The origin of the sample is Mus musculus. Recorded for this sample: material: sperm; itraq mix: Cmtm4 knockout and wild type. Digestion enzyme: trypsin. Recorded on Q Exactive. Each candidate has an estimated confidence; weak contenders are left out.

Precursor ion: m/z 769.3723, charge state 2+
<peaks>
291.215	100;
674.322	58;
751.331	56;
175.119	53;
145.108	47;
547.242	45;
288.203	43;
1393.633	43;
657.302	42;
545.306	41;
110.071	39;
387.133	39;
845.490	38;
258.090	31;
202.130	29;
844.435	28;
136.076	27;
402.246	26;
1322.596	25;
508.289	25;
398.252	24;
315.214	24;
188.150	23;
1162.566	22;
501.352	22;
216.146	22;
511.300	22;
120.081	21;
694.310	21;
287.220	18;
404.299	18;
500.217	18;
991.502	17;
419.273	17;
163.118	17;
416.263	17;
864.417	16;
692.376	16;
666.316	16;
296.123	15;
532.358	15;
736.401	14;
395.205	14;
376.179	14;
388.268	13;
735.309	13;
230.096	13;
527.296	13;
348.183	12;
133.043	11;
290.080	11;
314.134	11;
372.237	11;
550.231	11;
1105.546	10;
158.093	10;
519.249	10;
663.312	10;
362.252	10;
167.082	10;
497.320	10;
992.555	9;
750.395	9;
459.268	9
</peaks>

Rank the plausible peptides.
[iTRAQ4plex]-AC[Carbamidomethyl]GNFGIPC[Carbamidomethyl]ELR - 99%

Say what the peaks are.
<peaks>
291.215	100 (unassigned);
674.322	58 (unassigned);
751.331	56 (b6);
175.119	53 (y1);
145.108	47 (tag ion);
547.242	45 (b4);
288.203	43 (y2);
1393.633	43 (unassigned);
657.302	42 (y5-17);
545.306	41 (unassigned);
110.071	39 (unassigned);
387.133	39 (int. PC[Carbamidomethyl]E);
845.490	38 (unassigned);
258.090	31 (unassigned);
202.130	29 (unassigned);
844.435	28 (y7);
136.076	27 (unassigned);
402.246	26 (unassigned);
1322.596	25 (y11);
508.289	25 (unassigned);
398.252	24 (unassigned);
315.214	24 (unassigned);
188.150	23 (a1);
1162.566	22 (y10);
501.352	22 (unassigned);
216.146	22 (b1);
511.300	22 (unassigned);
120.081	21 (Imm-F);
694.310	21 (b5);
287.220	18 (unassigned);
404.299	18 (unassigned);
500.217	18 (int. IPC[Carbamidomethyl]E);
991.502	17 (y8);
419.273	17 (unassigned);
163.118	17 (unassigned);
416.263	17 (unassigned);
864.417	16 (b7);
692.376	16 (unassigned);
666.316	16 (a5);
296.123	15 (unassigned);
532.358	15 (unassigned);
736.401	14 (unassigned);
395.205	14 (unassigned);
376.179	14 (b2);
388.268	13 (unassigned);
735.309	13 (unassigned);
230.096	13 (unassigned);
527.296	13 (unassigned);
348.183	12 (a2);
133.043	11 (Imm-C(cam));
290.080	11 (unassigned);
314.134	11 (unassigned);
372.237	11 (unassigned);
550.231	11 (unassigned);
1105.546	10 (y9);
158.093	10 (y1-17);
519.249	10 (a4);
663.312	10 (unassigned);
362.252	10 (unassigned);
167.082	10 (unassigned);
497.320	10 (unassigned);
992.555	9 (unassigned);
750.395	9 (unassigned);
459.268	9 (unassigned)
</peaks>

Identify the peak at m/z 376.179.
Assignment for m/z 376.179: b2, i.e. the first 2 residues (AC), charge 1+.

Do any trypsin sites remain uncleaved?
None were missed.

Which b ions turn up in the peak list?
b1, b2, b4, b5, b6 and b7.

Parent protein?
Bifunctional phosphoribosylaminoimidazole carboxylase/phosphoribosylaminoimidazole succinocarboxamide synthetase (Paics, Q9DCL9), residues 287 to 298.